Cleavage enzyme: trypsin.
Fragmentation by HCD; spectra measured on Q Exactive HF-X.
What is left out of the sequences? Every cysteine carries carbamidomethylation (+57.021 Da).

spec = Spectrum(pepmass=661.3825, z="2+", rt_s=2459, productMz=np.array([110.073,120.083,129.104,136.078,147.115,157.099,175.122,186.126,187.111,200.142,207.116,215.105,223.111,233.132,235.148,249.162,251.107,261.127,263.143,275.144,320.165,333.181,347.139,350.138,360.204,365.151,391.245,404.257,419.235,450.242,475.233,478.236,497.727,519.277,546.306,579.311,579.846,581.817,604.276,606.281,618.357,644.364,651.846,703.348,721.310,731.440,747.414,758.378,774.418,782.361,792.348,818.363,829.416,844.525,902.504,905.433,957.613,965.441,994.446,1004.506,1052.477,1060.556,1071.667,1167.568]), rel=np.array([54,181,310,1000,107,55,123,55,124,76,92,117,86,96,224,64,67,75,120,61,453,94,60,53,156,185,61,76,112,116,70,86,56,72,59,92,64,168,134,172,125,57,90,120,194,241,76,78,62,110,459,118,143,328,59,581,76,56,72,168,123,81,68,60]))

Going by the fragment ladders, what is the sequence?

Precursor neutral mass is 1320.750 Da (m/z 661.3825, charge state 2+).

y ions in order from the C-terminus, measured from water plus a proton (19.018):
y1 147.115: +128.097 = K
y3 404.257: +257.142 = a gap consistent with E + K, or R + T
y4 519.277: +115.020 = D
y5 618.357: +99.080 = V
y6 731.440: +113.083 = L/I
y7 844.525: +113.085 = L/I
y8 957.613: +113.088 = L/I
y9 1071.667: +114.054 = N
The gap from the last y ion to the whole peptide (MH+) is 250.09, which corresponds to a gap consistent with S + Y

b-ion ladder, read starting at the N-terminus, from a single proton (1.007):
b2 251.107: +250.100 = a gap consistent with S + Y
b3 365.151: +114.044 = N
b4 478.236: +113.085 = L/I

What the steps support is [gap 250.100]NLLLVD[gap 257.142]K; they leave the rest open. L stands for leucine or isoleucine, which have the same mass.

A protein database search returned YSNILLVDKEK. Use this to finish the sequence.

Gap 250.100 -> YS (250.095)
Gap 257.142 -> KE (257.138)
Its calculated mass is 1320.729 Da, and the precursor gives 1320.750.

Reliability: very strong
Peak annotations:
- y1-H2O, 129.104
- immonium Y, 136.078
- y1, 147.115
- a2, 223.111
- b2, 251.107
- b3-H2O, 347.139
- b3, 365.151
- y3, 404.257
- a4, 450.242
- b4, 478.236
- y4, 519.277
- y10++, 579.846
- y5, 618.357
- y6, 731.440
- y7, 844.525
- y8, 957.613
- y9, 1071.667
Another precursor seems to contribute: GVYVLADSGEGEK, charge 2, m/z 662.34; its peaks: b2 157.099, b3 320.165, y3 333.181, b4 419.235, y6 606.281, y7 721.310, y8 792.348, y9 905.433, y10 1004.506, y11 1167.568